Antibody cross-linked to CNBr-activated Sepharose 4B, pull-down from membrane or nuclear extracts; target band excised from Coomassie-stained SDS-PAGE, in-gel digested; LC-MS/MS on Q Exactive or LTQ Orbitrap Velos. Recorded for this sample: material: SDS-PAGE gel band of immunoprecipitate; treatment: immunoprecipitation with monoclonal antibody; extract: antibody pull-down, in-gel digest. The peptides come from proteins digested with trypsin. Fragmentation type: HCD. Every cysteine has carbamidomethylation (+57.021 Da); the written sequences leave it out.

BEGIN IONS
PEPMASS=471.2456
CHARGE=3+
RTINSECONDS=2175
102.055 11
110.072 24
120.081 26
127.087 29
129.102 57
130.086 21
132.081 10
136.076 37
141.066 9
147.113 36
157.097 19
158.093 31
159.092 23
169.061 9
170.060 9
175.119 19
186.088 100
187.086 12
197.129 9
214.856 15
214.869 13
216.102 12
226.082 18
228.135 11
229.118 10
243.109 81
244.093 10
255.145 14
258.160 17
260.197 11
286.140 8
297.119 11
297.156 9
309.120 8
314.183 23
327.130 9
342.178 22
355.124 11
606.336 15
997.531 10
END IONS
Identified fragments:
| m/z | ion |
|---|---|
| 147.113 | y1 |
| 260.197 | y2 |
| 997.531 | y9 |
| 129.102 | y1-H2O |
| 130.086 | y1-NH3 |
| 258.160 | a2 |
| 102.055 | immonium E |
| 110.072 | immonium H |
| 159.092 | immonium W |
Top hit: VWEAGTHEELLK
ID confidence: strong, 90%
Modifications: none; Elemental formula: C64H98N16O20; Monoisotopic mass: 1410.7143 Da; Matched intensity: 25%; Bond coverage: 3 of 11; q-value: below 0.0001; Organism: Homo sapiens; Order taken from the database: V1-E3, A4-L10